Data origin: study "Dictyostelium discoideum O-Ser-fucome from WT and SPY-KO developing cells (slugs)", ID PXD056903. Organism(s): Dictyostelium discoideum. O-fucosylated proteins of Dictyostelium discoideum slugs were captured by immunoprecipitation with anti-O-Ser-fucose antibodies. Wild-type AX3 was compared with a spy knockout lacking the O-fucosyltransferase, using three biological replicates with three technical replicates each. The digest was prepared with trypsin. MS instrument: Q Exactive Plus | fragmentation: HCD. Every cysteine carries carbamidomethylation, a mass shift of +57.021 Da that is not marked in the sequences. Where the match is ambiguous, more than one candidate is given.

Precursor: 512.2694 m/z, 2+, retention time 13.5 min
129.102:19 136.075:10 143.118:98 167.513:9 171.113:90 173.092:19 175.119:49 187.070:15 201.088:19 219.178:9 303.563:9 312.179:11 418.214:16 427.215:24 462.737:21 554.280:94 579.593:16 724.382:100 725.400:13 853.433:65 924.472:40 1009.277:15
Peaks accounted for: 175.12 is y1; 312.18 is y2; 554.28 is y5; 724.38 is y7; 853.43 is y8; 427.22 is y8^2; 924.47 is y9; 462.74 is y9^2; 171.11 is b2; 418.21 is y8-18^2; 143.12 is a2; 173.09 is AE-28 internal; 187.07 is EG internal; 201.09 is AE internal
Peptide candidates:
  VAEGLGNAHR | 0.99
Elemental formula: C42H70N16O14
Cleavages seen: 6 of 9
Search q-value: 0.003
Measured neutral mass: 1022.524 Da
Residues whose order the peaks leave open: G4-L5, G6-A8